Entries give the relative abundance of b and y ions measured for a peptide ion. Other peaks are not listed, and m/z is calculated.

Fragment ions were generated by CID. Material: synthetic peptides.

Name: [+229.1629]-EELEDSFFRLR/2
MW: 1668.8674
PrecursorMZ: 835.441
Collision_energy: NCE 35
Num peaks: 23
288.203 2 y2
359.213 10 b1
413.240 3 y6++
444.304 1 y3
488.255 19 b2
591.373 4 y4
601.339 11 b3
656.338 13 y10++
691.843 12 b9++
730.382 28 b4
738.441 3 y5
748.385 31 b10++
825.473 41 y6
845.409 100 b5
932.441 4 b6
940.500 12 y7
1069.542 3 y8
1079.509 4 b7
1182.627 7 y9
1226.578 3 b8
1311.669 3 y10
1382.679 4 b9
1495.763 7 b10

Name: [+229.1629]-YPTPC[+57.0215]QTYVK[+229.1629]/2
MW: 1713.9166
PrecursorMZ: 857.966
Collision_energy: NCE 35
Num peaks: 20
376.276 23 y1
393.234 51 b1
475.344 15 y2
490.286 3 b2
562.802 24 y7++
591.334 21 b3
613.326 2 y8++
638.407 15 y3
661.852 10 y9++
739.455 12 y4
848.417 9 b5
867.514 7 y5
976.476 4 b6
1027.544 3 y6
1077.524 3 b7
1124.597 44 y7
1225.645 5 y8
1240.587 7 b8
1322.698 100 y9
1339.655 12 b9

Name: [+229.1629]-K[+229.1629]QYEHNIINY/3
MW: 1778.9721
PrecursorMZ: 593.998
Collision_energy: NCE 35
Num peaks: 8
296.124 10 y2
409.208 4 y3
504.300 3 b4++
572.829 11 b5++
629.851 15 b6++
686.393 64 b7++
742.935 100 b8++
799.956 14 b9++

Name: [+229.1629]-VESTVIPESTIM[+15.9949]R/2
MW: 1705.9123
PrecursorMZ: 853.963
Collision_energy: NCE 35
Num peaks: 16
329.239 14 b1
376.684 36 y6++
458.281 43 b2
545.313 14 b3
623.318 29 y5
646.361 43 b4
745.429 100 b5
858.513 50 b6
962.498 29 y8
1061.566 14 y9
1084.609 36 b8
1162.614 14 y10
1249.646 21 y11
1378.688 14 y12
1385.773 7 b11
1532.808 14 b12

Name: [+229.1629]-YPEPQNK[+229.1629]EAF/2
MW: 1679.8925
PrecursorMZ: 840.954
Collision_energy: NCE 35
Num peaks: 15
366.166 2 y3
393.234 46 b1
490.286 2 b2
531.793 15 y7++
619.329 33 b3
644.840 9 y9++
658.374 9 b7++
723.424 51 y4
758.414 23 b9++
844.440 1 b5
958.483 3 b6
965.525 1 y6
1062.578 59 y7
1191.621 3 y8
1288.673 100 y9

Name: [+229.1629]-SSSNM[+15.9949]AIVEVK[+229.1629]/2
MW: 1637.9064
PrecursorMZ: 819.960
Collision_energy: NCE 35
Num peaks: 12
376.276 100 y1
475.344 80 y2
604.387 80 y3
605.309 40 b4
703.455 80 y4
752.345 20 b5
887.576 20 y6
936.466 40 b7
1034.612 40 y7
1035.534 40 b8
1164.577 40 b9
1263.645 40 b10

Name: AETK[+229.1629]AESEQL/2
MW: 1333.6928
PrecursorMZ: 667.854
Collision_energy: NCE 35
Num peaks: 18
201.087 1 b2
260.160 8 y2
389.203 2 y3
430.240 1 b6++
473.756 4 b7++
476.235 9 y4
517.290 2 y7++
538.277 10 b8++
567.814 10 y8++
602.306 100 b9++
605.278 5 y5
632.335 4 y9++
676.315 2 y6
730.430 10 b5
859.472 34 b6
946.504 12 b7
1033.573 1 y7
1075.547 24 b8